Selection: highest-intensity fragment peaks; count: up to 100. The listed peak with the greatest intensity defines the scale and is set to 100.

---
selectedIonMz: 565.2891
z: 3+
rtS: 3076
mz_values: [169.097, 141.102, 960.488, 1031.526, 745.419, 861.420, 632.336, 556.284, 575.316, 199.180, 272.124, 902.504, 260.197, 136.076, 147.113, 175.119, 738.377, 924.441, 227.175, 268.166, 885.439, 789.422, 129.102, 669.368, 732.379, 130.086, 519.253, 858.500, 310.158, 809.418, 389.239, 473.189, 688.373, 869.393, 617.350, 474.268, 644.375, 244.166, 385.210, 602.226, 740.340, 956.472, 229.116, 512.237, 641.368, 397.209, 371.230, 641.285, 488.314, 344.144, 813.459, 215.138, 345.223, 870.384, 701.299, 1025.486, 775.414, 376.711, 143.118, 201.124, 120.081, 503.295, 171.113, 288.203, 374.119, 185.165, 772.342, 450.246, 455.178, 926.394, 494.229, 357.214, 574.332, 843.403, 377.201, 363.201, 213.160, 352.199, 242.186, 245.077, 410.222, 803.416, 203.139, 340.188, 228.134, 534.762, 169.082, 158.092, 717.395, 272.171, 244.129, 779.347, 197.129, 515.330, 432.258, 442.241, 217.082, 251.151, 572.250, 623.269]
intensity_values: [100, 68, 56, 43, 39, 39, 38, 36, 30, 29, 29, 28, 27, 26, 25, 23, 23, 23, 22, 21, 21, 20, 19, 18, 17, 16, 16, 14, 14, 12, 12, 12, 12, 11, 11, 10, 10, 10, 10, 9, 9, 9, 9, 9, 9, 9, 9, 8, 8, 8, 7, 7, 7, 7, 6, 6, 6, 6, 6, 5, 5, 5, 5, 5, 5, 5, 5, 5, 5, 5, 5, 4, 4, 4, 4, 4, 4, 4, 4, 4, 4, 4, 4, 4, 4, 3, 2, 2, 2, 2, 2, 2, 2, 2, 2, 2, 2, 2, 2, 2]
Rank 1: RDLGNLTDAYTEVAR (firm, 99%)
Modified residues: none
Precursor mass error: +1.4 ppm
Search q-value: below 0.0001
Neutral mass: 1692.845 Da
Peak identities:
136.076: Y immonium
158.092: y1-NH3
175.119: y1
345.223: y3
376.711: b7-H2O^2+
377.201: b7-NH3^2+
442.241: b4
474.268: y4
556.284: b5
575.316: y5
641.368: a6
669.368: b6
738.377: y6
809.418: y7
885.439: b8
924.441: y8
956.472: b9
1025.486: y9
Looks chimeric with: LILTNAAGSLR [z=2] - b2 227.175, y2 288.203, y4 432.258, y5 503.295, y6 574.332, y7 688.373, y8 789.422, y9 902.504

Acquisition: Sample species: Paracoccus denitrificans SD1. Conditions of this sample: material: cells. The peptides come from proteins digested with trypsin. The spectra come from Orbitrap Exploris 480, and fragmentation was by HCD.